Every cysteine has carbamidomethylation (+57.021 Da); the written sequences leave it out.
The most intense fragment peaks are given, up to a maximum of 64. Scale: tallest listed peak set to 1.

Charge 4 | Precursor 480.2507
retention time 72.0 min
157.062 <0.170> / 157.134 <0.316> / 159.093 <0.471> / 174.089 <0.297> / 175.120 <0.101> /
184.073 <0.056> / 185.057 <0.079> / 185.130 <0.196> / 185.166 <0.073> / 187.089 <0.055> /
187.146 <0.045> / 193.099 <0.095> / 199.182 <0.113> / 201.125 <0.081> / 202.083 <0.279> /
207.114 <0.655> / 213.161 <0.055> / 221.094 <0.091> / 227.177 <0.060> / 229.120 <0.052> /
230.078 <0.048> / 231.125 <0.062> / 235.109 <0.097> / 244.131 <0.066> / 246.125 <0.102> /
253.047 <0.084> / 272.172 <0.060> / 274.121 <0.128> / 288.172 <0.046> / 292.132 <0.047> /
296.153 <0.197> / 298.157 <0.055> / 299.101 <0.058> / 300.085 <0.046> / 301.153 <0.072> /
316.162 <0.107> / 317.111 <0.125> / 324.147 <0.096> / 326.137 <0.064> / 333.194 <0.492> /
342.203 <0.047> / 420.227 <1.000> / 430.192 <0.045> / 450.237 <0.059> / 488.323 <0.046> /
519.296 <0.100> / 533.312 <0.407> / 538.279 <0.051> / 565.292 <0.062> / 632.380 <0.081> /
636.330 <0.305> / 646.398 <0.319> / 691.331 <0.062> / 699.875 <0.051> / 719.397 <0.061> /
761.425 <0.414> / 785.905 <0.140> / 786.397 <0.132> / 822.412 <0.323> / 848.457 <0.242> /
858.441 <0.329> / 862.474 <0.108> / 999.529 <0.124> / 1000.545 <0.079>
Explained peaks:
420.227,y3
333.194,y2
159.093,immonium W
761.425,y6
157.134,a2
185.130,b2
785.905,y14^2+
999.529,y8
862.474,y7
519.296,y4
632.380,y5
699.875,y12^2+
230.078,internal GDG
342.203,internal ELV
292.132,internal AYG
ID: IAYGDGVDKHTELVSWK (99%)
Chemical formula: C87H132N22O27; Mass error: +5.4 ppm; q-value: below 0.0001; Precursor neutral mass: 1916.974 Da

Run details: Species of origin: Bombyx mori. Recorded for this sample: material: whole animal; time: egg, freshly laid (white); stage: egg. The peptides come from proteins digested with trypsin. Instrument used: Orbitrap Exploris 480. Fragmentation used: HCD.